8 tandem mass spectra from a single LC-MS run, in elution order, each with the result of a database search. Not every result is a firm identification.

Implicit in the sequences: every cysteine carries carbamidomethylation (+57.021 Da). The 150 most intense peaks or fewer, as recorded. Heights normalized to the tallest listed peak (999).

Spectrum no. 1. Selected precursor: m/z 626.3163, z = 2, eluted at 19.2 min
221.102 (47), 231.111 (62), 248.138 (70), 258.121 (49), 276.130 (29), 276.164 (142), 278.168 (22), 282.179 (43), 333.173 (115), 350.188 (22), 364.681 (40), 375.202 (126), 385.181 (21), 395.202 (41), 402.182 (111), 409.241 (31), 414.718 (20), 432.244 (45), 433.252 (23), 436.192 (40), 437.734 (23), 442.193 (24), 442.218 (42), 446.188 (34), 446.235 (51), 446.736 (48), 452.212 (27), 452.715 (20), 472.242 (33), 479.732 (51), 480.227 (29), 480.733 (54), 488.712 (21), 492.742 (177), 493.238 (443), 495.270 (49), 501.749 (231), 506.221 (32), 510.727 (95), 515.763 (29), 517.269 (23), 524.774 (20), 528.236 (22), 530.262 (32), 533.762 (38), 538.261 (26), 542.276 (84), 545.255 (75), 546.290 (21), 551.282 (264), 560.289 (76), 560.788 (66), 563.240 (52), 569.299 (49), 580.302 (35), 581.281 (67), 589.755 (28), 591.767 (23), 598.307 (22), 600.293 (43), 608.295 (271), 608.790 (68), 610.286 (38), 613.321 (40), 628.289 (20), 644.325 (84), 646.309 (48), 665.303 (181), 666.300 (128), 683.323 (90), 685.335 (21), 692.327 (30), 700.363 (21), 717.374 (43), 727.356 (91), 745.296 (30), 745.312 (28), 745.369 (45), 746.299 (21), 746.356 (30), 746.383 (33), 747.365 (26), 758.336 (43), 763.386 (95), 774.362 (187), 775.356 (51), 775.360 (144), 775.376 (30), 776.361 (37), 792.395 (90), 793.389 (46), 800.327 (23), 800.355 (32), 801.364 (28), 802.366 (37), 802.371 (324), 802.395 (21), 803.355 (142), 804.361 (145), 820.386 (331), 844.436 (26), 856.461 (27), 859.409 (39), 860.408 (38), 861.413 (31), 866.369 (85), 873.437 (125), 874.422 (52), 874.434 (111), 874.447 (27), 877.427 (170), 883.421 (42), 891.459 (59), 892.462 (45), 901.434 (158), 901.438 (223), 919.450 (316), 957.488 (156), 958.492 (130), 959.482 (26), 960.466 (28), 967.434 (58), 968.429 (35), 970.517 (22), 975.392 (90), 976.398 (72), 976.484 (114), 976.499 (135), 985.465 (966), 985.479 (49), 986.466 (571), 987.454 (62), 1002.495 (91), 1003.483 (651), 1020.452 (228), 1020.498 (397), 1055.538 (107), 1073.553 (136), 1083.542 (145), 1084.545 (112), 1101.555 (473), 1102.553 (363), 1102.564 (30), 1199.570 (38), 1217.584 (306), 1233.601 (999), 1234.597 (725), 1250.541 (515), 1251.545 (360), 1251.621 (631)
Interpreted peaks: none made
Sequences that fit: unknown

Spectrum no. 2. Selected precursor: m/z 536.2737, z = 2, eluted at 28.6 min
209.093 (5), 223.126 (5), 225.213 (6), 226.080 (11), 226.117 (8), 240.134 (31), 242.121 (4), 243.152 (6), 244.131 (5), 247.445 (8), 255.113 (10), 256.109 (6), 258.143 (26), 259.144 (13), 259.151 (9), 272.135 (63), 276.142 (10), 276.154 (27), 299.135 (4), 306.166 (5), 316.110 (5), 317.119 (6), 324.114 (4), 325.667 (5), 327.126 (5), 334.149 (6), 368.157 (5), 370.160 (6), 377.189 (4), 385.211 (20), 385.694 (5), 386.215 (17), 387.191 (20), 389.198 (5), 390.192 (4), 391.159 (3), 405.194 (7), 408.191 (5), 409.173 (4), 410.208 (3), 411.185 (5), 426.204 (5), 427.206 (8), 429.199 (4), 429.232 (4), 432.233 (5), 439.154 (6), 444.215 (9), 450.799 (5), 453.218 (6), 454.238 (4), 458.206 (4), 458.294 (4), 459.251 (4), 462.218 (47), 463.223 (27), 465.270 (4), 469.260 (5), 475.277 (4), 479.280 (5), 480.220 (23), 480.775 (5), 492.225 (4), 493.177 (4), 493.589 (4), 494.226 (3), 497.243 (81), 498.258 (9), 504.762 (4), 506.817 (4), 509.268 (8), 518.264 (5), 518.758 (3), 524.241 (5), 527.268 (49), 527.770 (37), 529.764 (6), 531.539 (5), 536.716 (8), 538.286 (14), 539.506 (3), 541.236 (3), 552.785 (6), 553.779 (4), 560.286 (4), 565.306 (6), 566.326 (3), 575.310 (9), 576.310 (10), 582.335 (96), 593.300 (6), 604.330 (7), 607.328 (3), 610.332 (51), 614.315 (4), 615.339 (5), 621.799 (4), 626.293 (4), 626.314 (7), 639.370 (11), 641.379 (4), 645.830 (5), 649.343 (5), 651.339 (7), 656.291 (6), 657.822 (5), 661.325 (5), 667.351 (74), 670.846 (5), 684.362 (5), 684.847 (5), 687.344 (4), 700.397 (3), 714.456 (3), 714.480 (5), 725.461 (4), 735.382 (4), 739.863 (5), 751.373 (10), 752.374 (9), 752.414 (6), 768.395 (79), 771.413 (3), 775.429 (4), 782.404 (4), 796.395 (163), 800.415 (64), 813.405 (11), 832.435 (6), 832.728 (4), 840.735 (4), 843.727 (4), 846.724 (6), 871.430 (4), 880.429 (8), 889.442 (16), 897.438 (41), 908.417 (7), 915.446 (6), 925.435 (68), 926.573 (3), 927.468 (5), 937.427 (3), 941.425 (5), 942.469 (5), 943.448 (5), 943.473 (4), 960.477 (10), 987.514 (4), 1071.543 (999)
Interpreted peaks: none made
Sequences that fit: none found

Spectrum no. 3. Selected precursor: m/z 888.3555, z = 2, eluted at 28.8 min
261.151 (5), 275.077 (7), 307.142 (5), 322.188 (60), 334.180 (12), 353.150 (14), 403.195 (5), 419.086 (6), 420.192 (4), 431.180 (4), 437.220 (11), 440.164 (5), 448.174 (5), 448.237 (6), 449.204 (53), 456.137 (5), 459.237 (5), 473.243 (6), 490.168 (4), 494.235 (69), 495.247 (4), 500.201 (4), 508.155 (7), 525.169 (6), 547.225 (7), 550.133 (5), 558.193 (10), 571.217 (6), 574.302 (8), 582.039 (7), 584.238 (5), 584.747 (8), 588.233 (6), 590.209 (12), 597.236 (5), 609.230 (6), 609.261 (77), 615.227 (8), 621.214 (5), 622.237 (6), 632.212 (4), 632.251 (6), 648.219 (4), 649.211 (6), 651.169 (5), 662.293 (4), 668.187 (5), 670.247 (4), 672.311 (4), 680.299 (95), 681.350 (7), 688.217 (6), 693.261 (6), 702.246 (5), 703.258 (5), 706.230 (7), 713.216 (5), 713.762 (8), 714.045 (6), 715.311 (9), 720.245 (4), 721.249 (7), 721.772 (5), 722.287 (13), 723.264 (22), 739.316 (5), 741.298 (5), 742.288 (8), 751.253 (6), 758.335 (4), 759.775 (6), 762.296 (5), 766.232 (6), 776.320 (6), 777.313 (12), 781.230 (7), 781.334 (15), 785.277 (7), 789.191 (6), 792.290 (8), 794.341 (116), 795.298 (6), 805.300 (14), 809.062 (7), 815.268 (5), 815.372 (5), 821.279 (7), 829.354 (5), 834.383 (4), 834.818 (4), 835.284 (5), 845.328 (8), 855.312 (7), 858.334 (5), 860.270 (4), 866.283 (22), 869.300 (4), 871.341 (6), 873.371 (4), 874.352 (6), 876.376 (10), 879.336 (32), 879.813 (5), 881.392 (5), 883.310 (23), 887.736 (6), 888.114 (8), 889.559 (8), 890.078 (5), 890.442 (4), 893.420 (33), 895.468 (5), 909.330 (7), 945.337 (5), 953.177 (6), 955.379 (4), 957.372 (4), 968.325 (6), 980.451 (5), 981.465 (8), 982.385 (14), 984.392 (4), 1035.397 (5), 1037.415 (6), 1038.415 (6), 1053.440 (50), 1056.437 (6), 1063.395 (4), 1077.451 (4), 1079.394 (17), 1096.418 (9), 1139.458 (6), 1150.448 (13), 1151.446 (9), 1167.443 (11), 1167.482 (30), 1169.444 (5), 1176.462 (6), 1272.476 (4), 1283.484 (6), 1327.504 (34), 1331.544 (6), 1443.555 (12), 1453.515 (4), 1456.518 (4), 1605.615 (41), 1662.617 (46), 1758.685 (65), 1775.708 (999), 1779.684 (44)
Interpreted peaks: none made
Sequences that fit: no confident match
Some peaks fit a peptide that may have been co-isolated: LGYDCNCVNANGDFR, charge 2, m/z 887.87; its peaks: 322.19 [y2], 449.20 [b4], 494.24 [y4], 609.23 [b5], 883.31 [b7], 1096.42 [b9]

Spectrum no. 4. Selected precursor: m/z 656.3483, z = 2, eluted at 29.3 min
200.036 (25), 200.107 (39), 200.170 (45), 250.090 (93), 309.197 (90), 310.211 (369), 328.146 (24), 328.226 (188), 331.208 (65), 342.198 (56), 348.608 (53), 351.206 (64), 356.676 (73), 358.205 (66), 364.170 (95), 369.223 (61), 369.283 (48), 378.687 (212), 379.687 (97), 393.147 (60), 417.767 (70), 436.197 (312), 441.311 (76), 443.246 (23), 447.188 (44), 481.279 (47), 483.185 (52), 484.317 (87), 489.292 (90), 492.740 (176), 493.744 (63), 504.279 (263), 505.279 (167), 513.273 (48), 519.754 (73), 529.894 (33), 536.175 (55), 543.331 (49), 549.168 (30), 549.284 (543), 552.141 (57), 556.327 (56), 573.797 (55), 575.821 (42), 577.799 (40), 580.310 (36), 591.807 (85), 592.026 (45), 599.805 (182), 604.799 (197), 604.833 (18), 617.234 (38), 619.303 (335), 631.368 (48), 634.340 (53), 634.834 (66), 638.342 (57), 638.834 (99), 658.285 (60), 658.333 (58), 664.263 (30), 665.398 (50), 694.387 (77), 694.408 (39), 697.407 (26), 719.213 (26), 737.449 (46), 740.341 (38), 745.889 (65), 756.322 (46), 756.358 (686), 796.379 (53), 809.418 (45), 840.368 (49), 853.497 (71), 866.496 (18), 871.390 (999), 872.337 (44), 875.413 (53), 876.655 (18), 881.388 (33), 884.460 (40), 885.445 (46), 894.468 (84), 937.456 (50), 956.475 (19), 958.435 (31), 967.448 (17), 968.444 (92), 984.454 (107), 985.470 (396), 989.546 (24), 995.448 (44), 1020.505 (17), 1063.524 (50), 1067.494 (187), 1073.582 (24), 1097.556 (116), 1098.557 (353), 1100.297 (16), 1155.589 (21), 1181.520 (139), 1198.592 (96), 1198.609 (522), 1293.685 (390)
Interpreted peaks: none made
Sequences that fit: no confident match

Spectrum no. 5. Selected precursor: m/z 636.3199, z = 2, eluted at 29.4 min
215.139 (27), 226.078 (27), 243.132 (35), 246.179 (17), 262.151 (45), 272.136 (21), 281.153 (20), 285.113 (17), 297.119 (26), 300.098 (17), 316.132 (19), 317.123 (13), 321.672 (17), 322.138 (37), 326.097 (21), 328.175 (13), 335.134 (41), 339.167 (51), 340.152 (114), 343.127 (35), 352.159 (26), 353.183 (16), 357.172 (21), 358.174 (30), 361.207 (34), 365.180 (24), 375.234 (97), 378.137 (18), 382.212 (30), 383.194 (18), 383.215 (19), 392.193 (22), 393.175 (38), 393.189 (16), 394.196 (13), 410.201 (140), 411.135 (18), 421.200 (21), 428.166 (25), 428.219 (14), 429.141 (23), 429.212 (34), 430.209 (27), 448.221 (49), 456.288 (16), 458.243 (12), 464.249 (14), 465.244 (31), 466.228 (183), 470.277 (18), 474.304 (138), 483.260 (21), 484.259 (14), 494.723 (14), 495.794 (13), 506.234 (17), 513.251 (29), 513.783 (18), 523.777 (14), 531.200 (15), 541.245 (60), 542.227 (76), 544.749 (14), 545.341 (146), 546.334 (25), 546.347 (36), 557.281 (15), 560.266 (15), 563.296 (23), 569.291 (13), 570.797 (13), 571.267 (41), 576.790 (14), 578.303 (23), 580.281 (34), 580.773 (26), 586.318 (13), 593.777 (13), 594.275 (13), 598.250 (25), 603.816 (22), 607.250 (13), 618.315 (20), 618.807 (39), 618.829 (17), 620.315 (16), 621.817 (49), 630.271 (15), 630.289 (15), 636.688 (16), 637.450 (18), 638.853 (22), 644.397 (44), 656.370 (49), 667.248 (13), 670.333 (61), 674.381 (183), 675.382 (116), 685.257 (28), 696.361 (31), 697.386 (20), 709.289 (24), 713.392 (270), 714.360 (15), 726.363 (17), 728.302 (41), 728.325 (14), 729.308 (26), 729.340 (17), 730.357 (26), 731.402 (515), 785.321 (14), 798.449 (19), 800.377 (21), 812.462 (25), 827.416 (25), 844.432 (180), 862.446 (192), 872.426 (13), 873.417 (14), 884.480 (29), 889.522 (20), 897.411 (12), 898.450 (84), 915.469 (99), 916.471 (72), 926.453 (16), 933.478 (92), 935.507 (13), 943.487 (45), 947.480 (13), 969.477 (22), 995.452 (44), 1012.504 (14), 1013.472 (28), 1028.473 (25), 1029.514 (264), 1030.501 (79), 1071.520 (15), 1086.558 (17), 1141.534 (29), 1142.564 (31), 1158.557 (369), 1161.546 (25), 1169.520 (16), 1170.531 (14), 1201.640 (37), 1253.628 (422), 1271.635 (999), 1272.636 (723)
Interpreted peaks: none made
Sequences that fit: unassigned

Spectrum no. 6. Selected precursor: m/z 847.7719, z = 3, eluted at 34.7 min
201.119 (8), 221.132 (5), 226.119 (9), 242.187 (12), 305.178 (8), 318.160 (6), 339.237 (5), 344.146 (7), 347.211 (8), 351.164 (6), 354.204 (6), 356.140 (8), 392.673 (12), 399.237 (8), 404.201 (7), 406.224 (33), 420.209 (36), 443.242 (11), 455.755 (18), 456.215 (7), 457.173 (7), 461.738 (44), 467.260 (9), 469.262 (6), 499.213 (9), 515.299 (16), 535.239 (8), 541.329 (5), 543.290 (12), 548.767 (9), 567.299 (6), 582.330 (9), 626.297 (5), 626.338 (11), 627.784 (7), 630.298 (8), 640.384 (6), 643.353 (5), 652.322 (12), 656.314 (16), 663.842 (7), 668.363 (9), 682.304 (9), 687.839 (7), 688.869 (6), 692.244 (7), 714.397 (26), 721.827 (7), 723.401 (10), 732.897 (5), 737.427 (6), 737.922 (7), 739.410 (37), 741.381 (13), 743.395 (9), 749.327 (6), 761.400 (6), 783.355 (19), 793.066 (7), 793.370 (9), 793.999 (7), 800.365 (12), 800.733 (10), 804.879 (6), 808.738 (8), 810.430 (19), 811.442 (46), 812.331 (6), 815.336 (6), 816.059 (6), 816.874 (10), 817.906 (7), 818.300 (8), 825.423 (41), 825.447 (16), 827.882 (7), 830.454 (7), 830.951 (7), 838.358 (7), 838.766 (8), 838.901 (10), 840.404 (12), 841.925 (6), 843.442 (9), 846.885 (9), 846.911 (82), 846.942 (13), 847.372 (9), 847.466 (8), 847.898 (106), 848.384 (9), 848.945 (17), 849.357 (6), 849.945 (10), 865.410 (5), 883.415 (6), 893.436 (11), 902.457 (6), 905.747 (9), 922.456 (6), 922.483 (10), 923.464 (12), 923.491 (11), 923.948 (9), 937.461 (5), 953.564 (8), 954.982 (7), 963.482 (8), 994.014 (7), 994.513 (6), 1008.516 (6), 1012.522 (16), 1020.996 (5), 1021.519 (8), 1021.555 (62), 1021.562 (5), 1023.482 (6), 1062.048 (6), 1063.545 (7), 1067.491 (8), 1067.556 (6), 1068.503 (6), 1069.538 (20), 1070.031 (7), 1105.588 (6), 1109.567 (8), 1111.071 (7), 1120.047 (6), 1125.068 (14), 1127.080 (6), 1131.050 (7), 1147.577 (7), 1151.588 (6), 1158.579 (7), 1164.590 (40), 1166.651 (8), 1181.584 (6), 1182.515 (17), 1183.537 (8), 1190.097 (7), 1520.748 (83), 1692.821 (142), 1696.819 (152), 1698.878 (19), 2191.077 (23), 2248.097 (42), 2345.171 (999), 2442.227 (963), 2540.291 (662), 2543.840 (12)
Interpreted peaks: none made
Sequences that fit: no confident match

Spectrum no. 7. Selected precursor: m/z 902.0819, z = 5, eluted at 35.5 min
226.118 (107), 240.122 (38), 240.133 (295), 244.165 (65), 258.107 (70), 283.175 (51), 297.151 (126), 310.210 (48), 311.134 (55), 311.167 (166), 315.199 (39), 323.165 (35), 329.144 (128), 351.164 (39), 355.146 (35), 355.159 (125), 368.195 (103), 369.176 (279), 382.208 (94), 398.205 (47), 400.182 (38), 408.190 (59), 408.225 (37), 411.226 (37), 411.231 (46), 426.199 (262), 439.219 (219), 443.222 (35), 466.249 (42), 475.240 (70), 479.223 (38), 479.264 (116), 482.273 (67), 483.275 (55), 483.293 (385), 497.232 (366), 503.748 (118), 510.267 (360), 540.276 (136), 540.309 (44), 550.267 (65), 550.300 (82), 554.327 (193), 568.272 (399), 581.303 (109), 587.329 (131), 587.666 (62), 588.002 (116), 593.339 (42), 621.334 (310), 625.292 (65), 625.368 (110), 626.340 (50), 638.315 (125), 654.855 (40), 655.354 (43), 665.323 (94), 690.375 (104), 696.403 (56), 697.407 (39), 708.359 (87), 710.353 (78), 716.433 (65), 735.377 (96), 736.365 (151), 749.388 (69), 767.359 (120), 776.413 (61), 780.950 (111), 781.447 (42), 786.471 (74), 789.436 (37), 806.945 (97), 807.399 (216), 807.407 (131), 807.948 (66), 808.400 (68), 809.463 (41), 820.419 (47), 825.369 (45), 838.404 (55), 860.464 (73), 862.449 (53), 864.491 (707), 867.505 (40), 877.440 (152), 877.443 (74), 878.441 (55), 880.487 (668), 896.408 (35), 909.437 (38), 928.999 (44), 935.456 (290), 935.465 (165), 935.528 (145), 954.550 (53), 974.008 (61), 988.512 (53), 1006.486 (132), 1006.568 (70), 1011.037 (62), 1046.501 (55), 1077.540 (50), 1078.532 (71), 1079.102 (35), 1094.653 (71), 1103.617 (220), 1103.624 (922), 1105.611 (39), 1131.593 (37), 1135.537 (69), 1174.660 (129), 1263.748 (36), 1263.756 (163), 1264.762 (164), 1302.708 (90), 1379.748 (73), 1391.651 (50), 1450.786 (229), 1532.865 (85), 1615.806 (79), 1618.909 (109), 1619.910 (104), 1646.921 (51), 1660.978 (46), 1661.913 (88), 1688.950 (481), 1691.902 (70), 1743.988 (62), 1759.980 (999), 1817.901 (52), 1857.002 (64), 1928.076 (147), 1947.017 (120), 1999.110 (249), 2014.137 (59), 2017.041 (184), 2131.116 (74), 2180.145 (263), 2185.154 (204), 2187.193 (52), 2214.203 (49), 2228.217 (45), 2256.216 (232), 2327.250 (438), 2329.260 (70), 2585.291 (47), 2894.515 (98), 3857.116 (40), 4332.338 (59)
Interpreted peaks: none made
Sequences that fit: no peptide assigned

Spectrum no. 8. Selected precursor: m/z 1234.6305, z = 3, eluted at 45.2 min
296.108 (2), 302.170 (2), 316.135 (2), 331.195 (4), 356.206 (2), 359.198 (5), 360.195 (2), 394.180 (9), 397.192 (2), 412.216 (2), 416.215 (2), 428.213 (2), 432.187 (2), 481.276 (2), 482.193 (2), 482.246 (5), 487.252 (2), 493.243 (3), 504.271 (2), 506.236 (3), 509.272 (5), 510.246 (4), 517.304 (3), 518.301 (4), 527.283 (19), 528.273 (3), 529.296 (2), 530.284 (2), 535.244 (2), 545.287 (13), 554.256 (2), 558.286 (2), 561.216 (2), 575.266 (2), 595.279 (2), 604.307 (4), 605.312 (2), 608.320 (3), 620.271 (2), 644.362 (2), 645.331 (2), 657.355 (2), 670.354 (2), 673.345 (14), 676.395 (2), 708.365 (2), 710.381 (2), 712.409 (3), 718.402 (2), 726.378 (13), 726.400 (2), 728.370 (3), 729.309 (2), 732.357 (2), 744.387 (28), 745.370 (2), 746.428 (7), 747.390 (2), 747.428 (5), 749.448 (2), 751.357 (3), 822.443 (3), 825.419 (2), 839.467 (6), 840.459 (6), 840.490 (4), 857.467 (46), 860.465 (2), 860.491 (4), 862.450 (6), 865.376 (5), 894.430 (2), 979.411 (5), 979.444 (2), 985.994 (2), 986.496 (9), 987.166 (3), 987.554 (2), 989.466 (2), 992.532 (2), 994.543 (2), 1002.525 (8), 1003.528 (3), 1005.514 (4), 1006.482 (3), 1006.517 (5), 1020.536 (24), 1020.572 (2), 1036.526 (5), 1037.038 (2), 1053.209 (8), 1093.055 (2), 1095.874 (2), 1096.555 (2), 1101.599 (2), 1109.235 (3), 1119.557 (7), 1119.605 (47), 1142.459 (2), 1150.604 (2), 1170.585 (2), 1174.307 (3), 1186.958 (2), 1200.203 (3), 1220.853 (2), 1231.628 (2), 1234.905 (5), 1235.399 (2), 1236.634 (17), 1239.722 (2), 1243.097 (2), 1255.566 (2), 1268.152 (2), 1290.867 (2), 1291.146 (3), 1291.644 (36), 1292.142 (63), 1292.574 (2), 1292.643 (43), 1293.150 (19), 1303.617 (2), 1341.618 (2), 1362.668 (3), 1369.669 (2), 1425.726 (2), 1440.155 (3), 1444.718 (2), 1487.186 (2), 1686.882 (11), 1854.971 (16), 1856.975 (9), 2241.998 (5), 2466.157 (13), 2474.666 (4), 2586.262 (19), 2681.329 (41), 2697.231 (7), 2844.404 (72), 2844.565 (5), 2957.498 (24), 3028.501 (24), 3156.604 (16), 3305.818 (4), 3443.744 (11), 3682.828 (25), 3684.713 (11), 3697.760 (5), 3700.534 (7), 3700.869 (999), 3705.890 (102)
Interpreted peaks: none made
Sequences that fit: unidentified
Some peaks fit a peptide that may have been co-isolated: GSITSVQAIYVPADDLTDPAPATSFAHLDATTVLSR, charge 3, m/z 1234.29; its peaks: 676.40 [y6], 744.39 [b8], 857.47 [b9], 1020.54 [b10], 1119.61 [b11], 1686.88 [y16], 1854.97 [y18], 2681.33 [y26], 2844.40 [y27], 2957.50 [y28], 3156.60 [y30], 3443.74 [y33]

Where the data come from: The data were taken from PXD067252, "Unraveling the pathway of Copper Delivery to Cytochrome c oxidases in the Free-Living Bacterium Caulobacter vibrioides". Sample source (organism): Caulobacter vibrioides NA1000. The study examines how Caulobacter vibrioides delivers copper to its aa3-type and cbb3-type cytochrome c oxidases, including the roles of the FixI ATPase, the PccA chaperone, CtaG and the outer membrane receptor TccA. Label-free proteomics compared whole-cell proteomes of wild type and Cu-trafficking or oxidase mutants, and of cells grown aerobically or microaerobically in PYE medium. Conditions of this sample: strain: NA1000; material: whole cells. The digesting enzyme was trypsin. Instrument: timsTOF Pro.